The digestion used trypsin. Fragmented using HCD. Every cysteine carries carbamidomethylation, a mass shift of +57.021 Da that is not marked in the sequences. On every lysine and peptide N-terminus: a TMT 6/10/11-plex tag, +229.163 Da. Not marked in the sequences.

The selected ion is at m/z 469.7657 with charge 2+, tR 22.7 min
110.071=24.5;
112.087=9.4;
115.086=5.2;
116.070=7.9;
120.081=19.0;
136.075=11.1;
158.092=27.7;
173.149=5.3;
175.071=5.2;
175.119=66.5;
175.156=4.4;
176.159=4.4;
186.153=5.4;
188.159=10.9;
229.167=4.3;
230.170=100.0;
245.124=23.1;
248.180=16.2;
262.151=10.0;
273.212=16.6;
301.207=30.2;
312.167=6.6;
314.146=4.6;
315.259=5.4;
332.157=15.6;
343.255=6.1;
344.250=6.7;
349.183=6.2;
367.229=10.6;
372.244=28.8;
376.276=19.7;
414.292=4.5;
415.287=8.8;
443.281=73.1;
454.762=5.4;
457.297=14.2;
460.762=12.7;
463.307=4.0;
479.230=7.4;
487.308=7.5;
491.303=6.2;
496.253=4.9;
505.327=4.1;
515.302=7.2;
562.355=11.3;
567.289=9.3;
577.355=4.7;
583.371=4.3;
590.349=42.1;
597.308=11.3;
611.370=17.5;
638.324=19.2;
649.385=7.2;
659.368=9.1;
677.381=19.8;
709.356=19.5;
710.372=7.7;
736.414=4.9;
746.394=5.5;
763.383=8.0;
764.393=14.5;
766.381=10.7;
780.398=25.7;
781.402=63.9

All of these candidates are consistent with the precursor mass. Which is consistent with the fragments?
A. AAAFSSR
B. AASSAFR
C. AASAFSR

Answer A: AAAFSSR. Number of matched b and y ions: 11 for A, 5 for B and 7 for C.

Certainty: near certain, 99%
Peak identities: y1 (175.119), y2 (262.151), y3 (349.183), y4 (496.253), y5 (567.289), y6 (638.324), b1 (301.207), b2 (372.244), b3 (443.281), b4 (590.349), b5 (677.381), y1-NH3 (158.092), y2-NH3 (245.124), y3-NH3 (332.157), b5-H2O (659.368), a1 (273.212), a2 (344.250), a3 (415.287), a4 (562.355), a5 (649.385), prec-H2O++ (460.762), internal SS (175.071), R-NH3 immonium (112.087), F immonium (120.081), whole tag (230.170)